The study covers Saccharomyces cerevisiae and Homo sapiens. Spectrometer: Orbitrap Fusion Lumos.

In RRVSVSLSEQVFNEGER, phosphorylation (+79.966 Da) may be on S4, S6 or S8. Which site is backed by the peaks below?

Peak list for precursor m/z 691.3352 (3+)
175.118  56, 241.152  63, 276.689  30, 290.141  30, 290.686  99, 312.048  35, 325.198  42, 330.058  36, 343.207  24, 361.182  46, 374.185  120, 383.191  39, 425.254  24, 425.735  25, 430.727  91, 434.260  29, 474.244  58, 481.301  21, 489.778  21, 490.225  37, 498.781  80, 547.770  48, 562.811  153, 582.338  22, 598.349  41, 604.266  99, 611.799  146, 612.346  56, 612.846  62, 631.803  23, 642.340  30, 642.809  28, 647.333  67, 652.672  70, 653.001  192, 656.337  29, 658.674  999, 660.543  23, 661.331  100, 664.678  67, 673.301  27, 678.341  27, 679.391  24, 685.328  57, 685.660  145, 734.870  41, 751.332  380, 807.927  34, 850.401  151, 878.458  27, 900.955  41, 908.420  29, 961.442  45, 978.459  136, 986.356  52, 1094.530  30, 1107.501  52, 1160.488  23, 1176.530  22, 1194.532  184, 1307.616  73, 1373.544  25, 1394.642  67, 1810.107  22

Site: S4. Peptide: RRVS(ph)VSLSEQVFNEGER. It is S4, and not S6, that fits b4^2 at 290.141, b5 at 678.341 and y12 at 1394.642. The signal assigned to y10 at 1194.532, y11 at 1307.616 and y12 at 1394.642 is compatible with S4 and not with S8.

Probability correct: 99%
Fragment matches:
- 658.674: precursor-H3PO4^3
- 751.332: y6
- 1194.532: y10
- 562.811: b10-H3PO4^2
- 850.401: y7
- 611.799: b10^2
- 685.660: precursor-NH3^3
- 978.459: y8
- 374.185: b6-H2O^2
- 661.331: b11^2
- 604.266: y5
- 290.686: b5-H3PO4^2
- 430.727: b7-H2O^2
- 498.781: b9-H3PO4^2
- 1307.616: y11
- 1394.642: y12
- 241.152: b4-H3PO4^2
- 612.846: b11-H3PO4^2 M+1
- 474.244: b8-H2O^2
- 685.328: precursor-H2O^3
- 612.346: b11-H3PO4^2
- 175.118: y1
- 1107.501: y9
- 547.770: b9^2
- 361.182: y3
- 961.442: y8-NH3
- 734.870: b12^2
- 383.191: b6^2
- 490.225: y4
- 1094.530: b9
- 290.141: b4^2
- 434.260: b8-H3PO4^2
- 678.341: b5
- 878.458: b7
- 1176.530: y10-H2O
- 481.301: b4-H3PO4